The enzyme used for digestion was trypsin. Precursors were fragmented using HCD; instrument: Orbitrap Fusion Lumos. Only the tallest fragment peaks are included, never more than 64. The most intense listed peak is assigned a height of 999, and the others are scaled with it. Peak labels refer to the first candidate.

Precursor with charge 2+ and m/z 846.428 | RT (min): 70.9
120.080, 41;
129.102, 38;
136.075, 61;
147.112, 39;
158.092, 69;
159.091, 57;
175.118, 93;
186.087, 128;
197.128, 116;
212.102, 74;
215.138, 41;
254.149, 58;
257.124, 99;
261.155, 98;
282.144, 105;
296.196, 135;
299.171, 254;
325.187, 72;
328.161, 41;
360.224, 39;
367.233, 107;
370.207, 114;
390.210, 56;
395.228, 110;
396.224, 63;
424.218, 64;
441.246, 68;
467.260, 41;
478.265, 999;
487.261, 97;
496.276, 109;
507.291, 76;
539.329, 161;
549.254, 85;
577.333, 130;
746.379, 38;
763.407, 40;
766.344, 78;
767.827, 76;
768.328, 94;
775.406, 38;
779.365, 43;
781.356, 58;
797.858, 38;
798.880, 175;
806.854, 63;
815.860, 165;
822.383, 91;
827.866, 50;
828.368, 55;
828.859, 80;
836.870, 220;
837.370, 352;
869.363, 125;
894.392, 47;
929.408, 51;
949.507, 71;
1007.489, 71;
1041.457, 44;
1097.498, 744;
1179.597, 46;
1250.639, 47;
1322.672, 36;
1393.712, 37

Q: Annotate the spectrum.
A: 175.12 = y1 +R | 390.21 = y3 +SQ | 766.34 = y6 +FND | 929.41 = y7 +Y | 1097.50 = y9 +PA | 549.25 = y9++ | 282.14 = b3 +(pyro)-QAV | 395.23 = b4 +I | 496.28 = b5 +T | 158.09 = y1-NH3 | 746.38 = y13-H2O++ | 478.27 = b5-H2O | 577.33 = b6-H2O | 254.15 = a3 | 367.23 = a4 | 197.13 = int. VP | 215.14 = int. IT | 120.08 = immonium F | 136.08 = immonium Y

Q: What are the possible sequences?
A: (pyro)-QAVITVPAYFNDSQR
Conf.: near certain, 99%

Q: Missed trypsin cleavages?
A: None.

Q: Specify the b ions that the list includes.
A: b3, b4 and b5.

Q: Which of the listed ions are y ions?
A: y1, y3, y6, y7 and y9.